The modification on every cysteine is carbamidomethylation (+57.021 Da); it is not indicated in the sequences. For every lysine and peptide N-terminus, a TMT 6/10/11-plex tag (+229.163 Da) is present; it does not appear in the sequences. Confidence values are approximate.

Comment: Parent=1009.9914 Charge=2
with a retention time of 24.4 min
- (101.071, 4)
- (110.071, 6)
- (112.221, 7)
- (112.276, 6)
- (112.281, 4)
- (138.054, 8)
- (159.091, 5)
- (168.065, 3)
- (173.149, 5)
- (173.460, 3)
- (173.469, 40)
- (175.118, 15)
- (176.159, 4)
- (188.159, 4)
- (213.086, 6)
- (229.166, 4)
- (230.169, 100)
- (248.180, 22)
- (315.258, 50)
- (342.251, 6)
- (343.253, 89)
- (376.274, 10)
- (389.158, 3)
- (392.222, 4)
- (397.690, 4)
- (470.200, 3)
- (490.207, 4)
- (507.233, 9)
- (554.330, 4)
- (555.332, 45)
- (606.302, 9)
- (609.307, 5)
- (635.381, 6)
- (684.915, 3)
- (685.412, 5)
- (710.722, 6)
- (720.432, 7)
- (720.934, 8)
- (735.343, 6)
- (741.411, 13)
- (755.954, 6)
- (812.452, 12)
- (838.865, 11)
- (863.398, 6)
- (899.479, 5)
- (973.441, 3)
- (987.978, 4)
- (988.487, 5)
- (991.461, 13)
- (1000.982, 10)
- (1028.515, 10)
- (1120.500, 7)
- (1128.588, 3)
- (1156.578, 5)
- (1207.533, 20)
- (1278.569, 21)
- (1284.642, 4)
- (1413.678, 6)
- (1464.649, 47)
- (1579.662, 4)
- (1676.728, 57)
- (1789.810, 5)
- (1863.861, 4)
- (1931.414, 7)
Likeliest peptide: LPDWASEQQEVTCAR, probability 99%
Elemental formula: C83[13C]4H136N23[15N]O29S
Calculated monoisotopic mass: 2017.9730 Da
Intensity explained: 74%
Bonds covered: 12 of 14
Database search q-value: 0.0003
Marked peaks:
- (101.071, 4) "immonium Q"
- (110.071, 6) "?"
- (112.221, 7) "?"
- (112.276, 6) "?"
- (112.281, 4) "?"
- (138.054, 8) "?"
- (159.091, 5) "immonium W"
- (168.065, 3) "?"
- (173.149, 5) "?"
- (173.460, 3) "?"
- (173.469, 40) "?"
- (175.118, 15) "y1"
- (176.159, 4) "?"
- (188.159, 4) "?"
- (213.086, 6) "int. PD"
- (229.166, 4) "?"
- (230.169, 100) "tag ion"
- (248.180, 22) "?"
- (315.258, 50) "a1"
- (342.251, 6) "?"
- (343.253, 89) "b1"
- (376.274, 10) "?"
- (389.158, 3) "y3-NH3"
- (392.222, 4) "?"
- (397.690, 4) "?"
- (470.200, 3) "int. PDWA"
- (490.207, 4) "y4-NH3"
- (507.233, 9) "y4"
- (554.330, 4) "?"
- (555.332, 45) "b3"
- (606.302, 9) "y5"
- (609.307, 5) "?"
- (635.381, 6) "?"
- (684.915, 3) "?"
- (685.412, 5) "?"
- (710.722, 6) "?"
- (720.432, 7) "?"
- (720.934, 8) "?"
- (735.343, 6) "y6"
- (741.411, 13) "b4"
- (755.954, 6) "?"
- (812.452, 12) "b5"
- (838.865, 11) "y14++"
- (863.398, 6) "y7"
- (899.479, 5) "b6"
- (973.441, 3) "y8-H2O"
- (987.978, 4) "?"
- (988.487, 5) "?"
- (991.461, 13) "y8"
- (1000.982, 10) "prec-H2O++"
- (1028.515, 10) "b7"
- (1120.500, 7) "y9"
- (1128.588, 3) "a8"
- (1156.578, 5) "b8"
- (1207.533, 20) "y10"
- (1278.569, 21) "y11"
- (1284.642, 4) "b9"
- (1413.678, 6) "b10"
- (1464.649, 47) "y12"
- (1579.662, 4) "y13"
- (1676.728, 57) "y14"
- (1789.810, 5) "?"
- (1863.861, 4) "?"
- (1931.414, 7) "?"

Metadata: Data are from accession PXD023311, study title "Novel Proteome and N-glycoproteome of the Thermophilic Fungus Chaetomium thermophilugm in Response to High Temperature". Sample: Thermochaetoides thermophila. Sample conditions: strain: CGMCC 3.17990; material: mycelium; medium: CCM medium; time: 3 days growth; temperature: 30, 50 and 55 °C mixed in one TMT set; fraction: 11. Proteins were subjected to digestion with trypsin. Spectra were acquired by HCD fragmentation; the instrument was Q Exactive Plus.